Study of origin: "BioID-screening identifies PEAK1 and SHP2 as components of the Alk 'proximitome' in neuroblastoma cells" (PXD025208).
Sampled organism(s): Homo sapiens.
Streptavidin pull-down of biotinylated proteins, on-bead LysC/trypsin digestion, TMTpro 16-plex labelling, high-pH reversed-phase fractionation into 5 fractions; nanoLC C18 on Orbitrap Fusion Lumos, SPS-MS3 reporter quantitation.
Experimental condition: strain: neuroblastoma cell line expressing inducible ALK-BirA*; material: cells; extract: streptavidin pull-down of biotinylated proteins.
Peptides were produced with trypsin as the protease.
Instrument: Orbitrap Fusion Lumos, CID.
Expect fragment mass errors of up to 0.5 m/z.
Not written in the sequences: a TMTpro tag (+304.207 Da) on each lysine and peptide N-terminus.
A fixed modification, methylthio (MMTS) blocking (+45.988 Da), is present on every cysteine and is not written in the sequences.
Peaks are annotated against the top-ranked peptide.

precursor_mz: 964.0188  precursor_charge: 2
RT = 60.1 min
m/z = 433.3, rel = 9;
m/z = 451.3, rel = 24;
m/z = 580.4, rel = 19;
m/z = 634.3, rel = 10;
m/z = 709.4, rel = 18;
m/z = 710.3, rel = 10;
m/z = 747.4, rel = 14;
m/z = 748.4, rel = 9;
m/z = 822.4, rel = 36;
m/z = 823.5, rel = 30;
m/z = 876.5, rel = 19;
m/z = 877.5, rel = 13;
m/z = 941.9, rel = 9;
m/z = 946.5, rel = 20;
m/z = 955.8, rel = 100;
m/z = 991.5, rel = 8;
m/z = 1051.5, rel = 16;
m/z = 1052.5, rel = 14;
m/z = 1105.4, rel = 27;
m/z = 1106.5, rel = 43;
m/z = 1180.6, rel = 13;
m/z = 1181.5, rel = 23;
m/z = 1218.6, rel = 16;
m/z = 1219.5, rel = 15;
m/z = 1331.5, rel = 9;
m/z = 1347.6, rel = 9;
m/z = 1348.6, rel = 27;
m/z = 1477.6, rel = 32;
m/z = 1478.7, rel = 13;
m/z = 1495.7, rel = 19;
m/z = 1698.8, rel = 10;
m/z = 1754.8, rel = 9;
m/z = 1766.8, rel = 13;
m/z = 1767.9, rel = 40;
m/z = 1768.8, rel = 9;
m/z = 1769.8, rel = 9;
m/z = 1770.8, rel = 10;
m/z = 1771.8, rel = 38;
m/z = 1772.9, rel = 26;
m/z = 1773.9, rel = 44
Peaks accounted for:
m/z 451.3: y1
m/z 580.4: y2
m/z 709.4: y3
m/z 822.4: y4
m/z 1051.5: y6
m/z 1180.6: y7
m/z 433.3: b1
m/z 634.3: b3
m/z 747.4: b4
m/z 876.5: b5
m/z 1105.4: b7
m/z 1218.6: b8
m/z 1347.6: b9
m/z 710.3: y3 iso1
m/z 748.4: b4 iso1
m/z 877.5: b5 iso1
m/z 1052.5: y6 iso1
m/z 1219.5: b8 iso1
Candidates:
  QNSIENDIEEK, probability 99%
PTMs: only the fixed ones; Formula: C69[13C]14H137N17[15N]4O30; Calculated monoisotopic mass: 1926.0191 Da; Precursor mass error: +2.0 ppm; Matched intensity: 35%; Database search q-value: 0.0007; Organism: Homo sapiens